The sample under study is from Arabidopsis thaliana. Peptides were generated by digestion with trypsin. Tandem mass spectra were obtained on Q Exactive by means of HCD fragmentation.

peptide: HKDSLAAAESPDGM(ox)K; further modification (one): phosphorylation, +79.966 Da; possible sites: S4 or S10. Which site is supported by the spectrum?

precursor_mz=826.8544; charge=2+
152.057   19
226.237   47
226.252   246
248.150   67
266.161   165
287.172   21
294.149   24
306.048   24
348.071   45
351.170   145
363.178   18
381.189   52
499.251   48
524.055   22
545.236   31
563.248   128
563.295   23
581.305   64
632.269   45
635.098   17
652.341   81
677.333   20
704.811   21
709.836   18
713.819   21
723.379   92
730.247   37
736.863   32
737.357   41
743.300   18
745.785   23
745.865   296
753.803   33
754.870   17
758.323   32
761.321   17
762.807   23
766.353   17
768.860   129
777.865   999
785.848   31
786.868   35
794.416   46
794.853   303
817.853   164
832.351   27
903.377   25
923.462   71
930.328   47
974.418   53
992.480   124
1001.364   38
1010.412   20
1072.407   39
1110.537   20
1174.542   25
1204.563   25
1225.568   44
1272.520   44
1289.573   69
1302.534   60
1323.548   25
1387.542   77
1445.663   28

Assigned site S10: HKDSLAAAES(ph)PDGM(ox)K. With the modification on S10 there is a fit to b6 at 652.341, b7 at 723.379 and b9 at 923.462; with it on S4 there is not.

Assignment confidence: firm
Ion assignments: [(777.865, "parent-H3PO4++"), (794.853, "parent-CH4SO++"), (266.161, "b2"), (817.853, "parent-H2O++"), (351.170, "y3"), (563.248, "y5"), (992.480, "b10-H3PO4"), (723.379, "b7"), (652.341, "b6"), (1387.542, "y13"), (923.462, "b9"), (1289.573, "y13-H3PO4"), (248.150, "b2-H2O"), (581.305, "b5"), (1302.534, "b12"), (974.418, "y10-H3PO4"), (381.189, "b3"), (499.251, "y5-CH4SO"), (930.328, "y8"), (794.416, "b8"), (632.269, "y6-H3PO4"), (1272.520, "y12"), (1072.407, "y10"), (1001.364, "y9"), (730.247, "y6"), (753.803, "b14++"), (758.323, "y14++"), (545.236, "y5-H2O"), (832.351, "y8-H3PO4"), (1204.563, "b12-H3PO4"), (1323.548, "y13-CH4SO"), (1174.542, "y12-H3PO4"), (294.149, "y2"), (563.295, "b5-H2O"), (704.811, "b14-H3PO4++"), (287.172, "y3-CH4SO"), (363.178, "b3-H2O"), (761.321, "y7-H3PO4")]